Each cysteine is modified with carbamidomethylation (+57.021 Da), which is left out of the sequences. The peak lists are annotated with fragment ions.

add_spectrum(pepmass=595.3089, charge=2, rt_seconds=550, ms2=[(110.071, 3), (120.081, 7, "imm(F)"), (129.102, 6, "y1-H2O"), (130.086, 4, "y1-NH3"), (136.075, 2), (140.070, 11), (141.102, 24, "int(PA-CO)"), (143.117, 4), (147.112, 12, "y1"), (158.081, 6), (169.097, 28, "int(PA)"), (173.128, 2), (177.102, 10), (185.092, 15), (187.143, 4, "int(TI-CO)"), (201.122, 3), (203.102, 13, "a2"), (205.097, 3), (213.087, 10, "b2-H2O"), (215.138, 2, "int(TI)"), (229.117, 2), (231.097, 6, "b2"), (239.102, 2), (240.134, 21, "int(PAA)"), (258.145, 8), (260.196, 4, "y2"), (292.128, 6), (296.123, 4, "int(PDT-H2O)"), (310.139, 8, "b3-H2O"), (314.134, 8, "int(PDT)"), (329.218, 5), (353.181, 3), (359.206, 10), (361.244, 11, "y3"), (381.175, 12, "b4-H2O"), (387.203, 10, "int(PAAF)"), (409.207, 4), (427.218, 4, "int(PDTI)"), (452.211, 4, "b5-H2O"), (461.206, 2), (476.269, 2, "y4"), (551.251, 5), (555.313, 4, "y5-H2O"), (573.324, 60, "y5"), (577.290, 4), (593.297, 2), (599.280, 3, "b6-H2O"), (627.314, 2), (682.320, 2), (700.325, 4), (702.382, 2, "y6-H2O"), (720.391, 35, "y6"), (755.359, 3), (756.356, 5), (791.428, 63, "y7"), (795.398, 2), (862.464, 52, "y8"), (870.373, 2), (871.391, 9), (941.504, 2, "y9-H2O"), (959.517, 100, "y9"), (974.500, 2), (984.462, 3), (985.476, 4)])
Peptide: ETPAAFPDTIK 0.99
Modifications: none; Formula: C54H84N12O18; Calculated mass: 1188.6027 Da; Precursor mass error: +0.5 ppm; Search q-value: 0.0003; Neutral mass: 1188.603 Da; Order not fixed by the main ion series: E1-T2

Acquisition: The sample: material: cells. Enzyme used for proteolysis: trypsin. Instrument for these spectra: Orbitrap Fusion Lumos.